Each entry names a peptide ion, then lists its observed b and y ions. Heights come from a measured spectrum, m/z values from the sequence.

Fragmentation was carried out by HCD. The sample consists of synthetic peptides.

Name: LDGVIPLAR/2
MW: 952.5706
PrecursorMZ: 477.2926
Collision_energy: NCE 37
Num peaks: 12
175.119 43 y1
228.650 6 y4^2+
229.118 27 b2
246.156 5 y2
286.140 41 b3
359.240 5 y3
385.208 5 b4
456.293 100 y4
569.377 46 y5
668.445 6 y6
725.467 66 y7
840.494 33 y8

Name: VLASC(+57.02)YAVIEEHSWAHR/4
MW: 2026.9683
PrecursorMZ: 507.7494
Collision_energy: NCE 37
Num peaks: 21
175.119 50 y1
213.160 49 b2
284.197 20 b3
312.178 21 y2
371.229 9 b4
383.215 35 y3
397.196 43 y6^2+
461.718 20 y7^2+
526.239 29 y8^2+
531.260 16 b5
569.294 47 y4
582.781 64 y9^2+
632.315 38 y10^2+
656.326 100 y5
667.834 23 y11^2+
694.323 4 b6
749.365 12 y12^2+
793.385 59 y6
922.428 45 y7
1051.470 62 y8
1164.554 30 y9

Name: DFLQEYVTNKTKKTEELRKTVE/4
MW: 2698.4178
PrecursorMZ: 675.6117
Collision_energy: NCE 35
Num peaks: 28
148.060 38 y1
247.129 9 y2
263.103 100 b2
373.232 3 y6^2+
376.187 12 b3
552.798 3 y9^2+
602.342 18 y15^3+
616.846 12 y10^2+
632.373 6 y5
635.365 15 y16^3+
680.893 6 y11^2+
689.720 12 y17^3+
731.417 21 y12^2+
732.734 21 y18^3+
745.457 12 y6
775.420 12 y19^3+
795.465 15 y13^2+
813.115 12 y20^3+
852.486 18 y14^2+
874.499 12 y7
903.010 68 y15^2+
952.544 26 y16^2+
1003.542 15 y8
1034.076 21 y17^2+
1098.597 21 y18^2+
1104.589 24 y9
1232.684 15 y10
1360.779 6 y11

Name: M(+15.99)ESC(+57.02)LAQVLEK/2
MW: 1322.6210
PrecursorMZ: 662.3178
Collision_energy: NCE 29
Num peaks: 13
147.113 27 y1
276.155 30 y2
277.085 82 b2
364.117 31 b3
389.239 45 y3
488.308 21 y4
524.148 8 b4
524.279 8 y9^2+
616.366 13 y5
687.404 79 y6
800.488 43 y7
960.518 50 y8
1047.550 100 y9

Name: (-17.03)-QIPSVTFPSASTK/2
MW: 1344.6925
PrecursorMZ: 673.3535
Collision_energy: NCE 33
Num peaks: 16
147.113 7 y1
225.123 2 b2
248.160 5 y2
322.176 10 b3
335.193 12 y3
406.230 6 y4
409.208 4 b4
493.262 5 y5
561.295 24 y11^2+
590.314 100 y6
609.324 4 b6
737.383 41 y7
838.430 67 y8
937.499 22 y9
1024.531 26 y10
1121.584 2 y11

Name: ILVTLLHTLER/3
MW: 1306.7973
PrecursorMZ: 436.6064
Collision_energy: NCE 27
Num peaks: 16
175.119 7 y1
227.175 30 b2
304.162 2 y2
328.180 19 y5^2+
384.722 16 y6^2+
417.246 5 y3
427.292 5 b4
441.264 20 y7^2+
491.788 58 y8^2+
518.293 26 y4
541.322 100 y9^2+
597.864 36 y10^2+
655.352 55 y5
768.436 30 y6
881.520 16 y7
982.568 15 y8

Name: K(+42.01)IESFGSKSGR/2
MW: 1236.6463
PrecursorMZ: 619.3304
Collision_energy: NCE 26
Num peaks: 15
175.119 7 y1
232.140 2 y2
284.197 29 b2
319.172 8 y3
413.239 19 b3
447.267 3 y4
477.736 16 y9^2+
500.271 8 b4
534.278 11 y10^2+
591.321 26 y6
738.389 16 y7
825.421 35 y8
919.488 2 b8
954.464 100 y9
1067.548 6 y10

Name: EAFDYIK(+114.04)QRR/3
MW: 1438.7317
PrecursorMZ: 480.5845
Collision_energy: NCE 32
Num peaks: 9
175.119 6 y1
201.087 3 b2
230.143 1 y3^2+
351.212 8 y4^2+
407.754 19 y5^2+
489.286 86 y6^2+
546.799 100 y7^2+
620.333 51 y8^2+
655.852 9 y9^2+

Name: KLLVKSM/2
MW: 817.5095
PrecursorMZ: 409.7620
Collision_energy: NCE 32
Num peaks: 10
150.058 70 y1
237.090 41 y2
242.186 15 b2
355.270 11 b3
365.185 100 y3
454.339 22 b4
464.254 26 y4
577.338 33 y5
582.434 7 b5
690.422 22 y6

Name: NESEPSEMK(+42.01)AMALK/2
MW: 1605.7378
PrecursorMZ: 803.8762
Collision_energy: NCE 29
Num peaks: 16
147.113 4 y1
244.093 51 b2
260.197 4 y2
331.125 9 b3
331.234 4 y3
460.167 6 b4
462.274 5 y4
533.312 8 y5
574.296 35 y10^2+
703.417 5 y6
834.458 9 y7
963.500 5 y8
1050.532 9 y9
1147.585 100 y10
1276.628 10 y11
1363.660 21 y12

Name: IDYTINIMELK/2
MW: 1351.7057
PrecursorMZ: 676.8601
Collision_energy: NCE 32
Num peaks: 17
147.113 16 y1
229.118 88 b2
260.197 33 y2
389.239 24 y3
392.182 15 b3
430.749 2 y7^2+
493.229 17 b4
520.280 58 y4
562.805 3 y9^2+
606.313 2 b5
633.364 28 y5
720.356 8 b6
747.407 100 y6
860.491 94 y7
961.539 89 y8
1124.602 73 y9
1239.629 66 y10